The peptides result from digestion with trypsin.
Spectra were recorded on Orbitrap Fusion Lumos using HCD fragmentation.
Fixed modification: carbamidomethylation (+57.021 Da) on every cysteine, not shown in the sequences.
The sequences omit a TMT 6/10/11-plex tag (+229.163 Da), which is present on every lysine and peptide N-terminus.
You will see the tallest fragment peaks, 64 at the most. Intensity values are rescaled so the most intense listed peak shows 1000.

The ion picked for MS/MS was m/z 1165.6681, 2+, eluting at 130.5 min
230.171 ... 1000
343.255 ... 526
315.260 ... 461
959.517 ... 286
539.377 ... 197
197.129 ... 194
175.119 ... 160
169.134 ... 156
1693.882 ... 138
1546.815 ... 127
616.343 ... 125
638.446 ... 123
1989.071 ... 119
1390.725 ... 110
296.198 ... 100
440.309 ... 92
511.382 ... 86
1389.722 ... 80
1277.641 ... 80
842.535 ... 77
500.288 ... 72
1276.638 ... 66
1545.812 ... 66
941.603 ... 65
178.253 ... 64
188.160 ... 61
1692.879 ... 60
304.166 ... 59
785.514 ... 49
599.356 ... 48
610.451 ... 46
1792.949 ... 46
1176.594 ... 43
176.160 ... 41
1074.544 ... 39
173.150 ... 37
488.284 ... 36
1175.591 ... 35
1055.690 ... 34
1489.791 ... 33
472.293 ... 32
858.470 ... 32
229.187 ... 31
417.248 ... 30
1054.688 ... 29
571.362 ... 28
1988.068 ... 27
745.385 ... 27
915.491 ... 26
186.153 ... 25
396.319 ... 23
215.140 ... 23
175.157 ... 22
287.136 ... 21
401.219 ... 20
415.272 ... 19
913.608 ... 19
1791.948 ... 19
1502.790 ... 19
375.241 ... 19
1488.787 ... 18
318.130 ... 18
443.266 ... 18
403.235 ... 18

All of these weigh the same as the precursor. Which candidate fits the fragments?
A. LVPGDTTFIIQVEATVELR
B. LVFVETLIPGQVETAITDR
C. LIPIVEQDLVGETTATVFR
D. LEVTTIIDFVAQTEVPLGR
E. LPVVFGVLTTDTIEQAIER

LPVVFGVLTTDTIEQAIER, listed as E.

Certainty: 99%
Fragment annotation:
- 175.119: y1
- 304.166: y2
- 417.248: y3
- 488.284: y4
- 616.343: y5
- 745.385: y6
- 858.470: y7
- 959.517: y8
- 1074.544: y9
- 1175.591: y10
- 1276.638: y11
- 1389.722: y12
- 1488.787: y13
- 1545.812: y14
- 1692.879: y15
- 1791.948: y16
- 1988.068: y18
- 343.255: b1
- 440.309: b2
- 539.377: b3
- 638.446: b4
- 785.514: b5
- 842.535: b6
- 941.603: b7
- 1054.688: b8
- 287.136: y2-NH3
- 315.260: a1
- 511.382: a3
- 610.451: a4
- 913.608: a7
- 169.134: int. PV-CO
- 197.129: int. PV
- 215.140: int. LT
- 296.198: int. PVV
- 318.130: int. TTD
- 403.235: int. VVFG
- 443.266: int. PVVF
- 500.288: int. PVVFG
- 599.356: int. PVVFGV
- 230.171: whole tag
- 1055.690: b8 13C
- 1176.594: y10 13C
- 1277.641: y11 13C
- 1390.725: y12 13C
- 1489.791: y13 13C